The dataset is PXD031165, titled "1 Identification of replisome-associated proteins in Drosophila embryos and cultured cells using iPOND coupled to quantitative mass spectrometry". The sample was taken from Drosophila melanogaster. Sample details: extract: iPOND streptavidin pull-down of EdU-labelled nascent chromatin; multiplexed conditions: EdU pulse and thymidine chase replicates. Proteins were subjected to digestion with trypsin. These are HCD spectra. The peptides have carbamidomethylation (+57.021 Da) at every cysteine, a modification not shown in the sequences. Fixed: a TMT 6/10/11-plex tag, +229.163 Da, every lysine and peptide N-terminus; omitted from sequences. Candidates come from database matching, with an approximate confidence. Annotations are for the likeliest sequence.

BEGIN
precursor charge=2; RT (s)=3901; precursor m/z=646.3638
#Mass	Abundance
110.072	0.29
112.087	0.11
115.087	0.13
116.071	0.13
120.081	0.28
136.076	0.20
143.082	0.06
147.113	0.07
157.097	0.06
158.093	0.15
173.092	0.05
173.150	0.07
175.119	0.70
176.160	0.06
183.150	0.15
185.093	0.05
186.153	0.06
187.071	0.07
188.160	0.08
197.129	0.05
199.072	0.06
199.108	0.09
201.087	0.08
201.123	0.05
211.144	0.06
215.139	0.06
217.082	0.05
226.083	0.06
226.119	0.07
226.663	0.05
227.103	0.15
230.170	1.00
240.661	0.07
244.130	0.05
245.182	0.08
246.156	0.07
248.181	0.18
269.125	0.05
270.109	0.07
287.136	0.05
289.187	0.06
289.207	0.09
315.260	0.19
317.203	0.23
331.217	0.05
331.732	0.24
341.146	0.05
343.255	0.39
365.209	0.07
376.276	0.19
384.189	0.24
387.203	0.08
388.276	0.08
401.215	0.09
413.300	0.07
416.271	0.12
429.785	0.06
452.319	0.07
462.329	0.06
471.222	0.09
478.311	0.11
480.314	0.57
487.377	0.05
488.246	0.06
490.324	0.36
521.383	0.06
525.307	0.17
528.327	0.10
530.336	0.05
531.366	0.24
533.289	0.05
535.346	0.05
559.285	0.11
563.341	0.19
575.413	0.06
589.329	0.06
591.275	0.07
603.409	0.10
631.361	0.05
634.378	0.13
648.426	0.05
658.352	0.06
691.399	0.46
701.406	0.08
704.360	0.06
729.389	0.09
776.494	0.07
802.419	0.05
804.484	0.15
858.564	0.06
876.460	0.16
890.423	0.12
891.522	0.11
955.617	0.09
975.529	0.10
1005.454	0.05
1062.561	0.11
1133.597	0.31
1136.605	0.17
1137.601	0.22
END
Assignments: y1 +R = 175.119, y3 +PE = 401.215, y4 +S = 488.246, y6 +GI = 658.352, y7 +A = 729.389, y8 +F = 876.460, y9 +V = 975.529, b1 +S = 317.203, b2 +V = 416.271, b3 +F = 563.341, b4 +A = 634.378, b5 +G = 691.399, b6 +I = 804.484, b7 +S = 891.522, y1-NH3 = 158.093, y2-NH3 = 287.136, y3-NH3 = 384.189, y4-NH3 = 471.222, a1 = 289.207, a2 = 388.276, a3 = 535.346, a6 = 776.494, imm. R-NH3 = 112.087, imm. F = 120.081, cleaved tag = 230.170
Putative peptide: SVFAGISPER - firm
Chemical formula: C55[13C]4H95N14[15N]O17 | Error: -0.3 ppm | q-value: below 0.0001